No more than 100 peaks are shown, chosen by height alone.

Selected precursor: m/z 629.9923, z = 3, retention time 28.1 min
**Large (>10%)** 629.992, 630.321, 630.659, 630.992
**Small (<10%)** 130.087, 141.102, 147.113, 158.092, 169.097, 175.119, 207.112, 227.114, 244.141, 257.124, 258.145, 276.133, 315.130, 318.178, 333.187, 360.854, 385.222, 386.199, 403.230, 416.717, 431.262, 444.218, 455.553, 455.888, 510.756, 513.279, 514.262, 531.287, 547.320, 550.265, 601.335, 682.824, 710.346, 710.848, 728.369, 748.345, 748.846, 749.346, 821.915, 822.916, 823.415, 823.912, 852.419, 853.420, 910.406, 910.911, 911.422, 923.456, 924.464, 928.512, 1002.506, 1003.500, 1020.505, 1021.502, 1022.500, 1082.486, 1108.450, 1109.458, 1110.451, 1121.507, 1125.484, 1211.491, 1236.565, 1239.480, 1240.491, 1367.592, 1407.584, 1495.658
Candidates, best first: {"SRAEQDQQRLETLSAR": "confident, 99%"}
Modified residues: none
Precursor error: -0.4 ppm
Explained intensity: 78%
Cleavages seen: 9 of 15
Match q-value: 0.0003
Peak assignments: b(3)(2+) = 158.092; y(1) = 175.119; b(2)-NH3 = 227.114; b(2) = 244.141; y(3) = 333.187; b(4) = 444.218; y(5) = 547.320; b(9)(2+) = 550.265; y(10)(2+) = 601.335; parent(3+) = 629.992; parent(3+) 13C = 630.321; parent(3+) 13C2 = 630.659; parent(3+) 13C3 = 630.992; b(14)(2+) = 821.915; y(14)(2+) = 822.916; y(14)(2+) 13C = 823.415; y(14)(2+) 13C2 = 823.912; y(8)-NH3 = 928.512; b(9)-NH3 = 1082.486

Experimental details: This sample is of Mus musculus origin. Proteins were cut into peptides with trypsin. Spectra were recorded on Q Exactive HF-X using HCD fragmentation.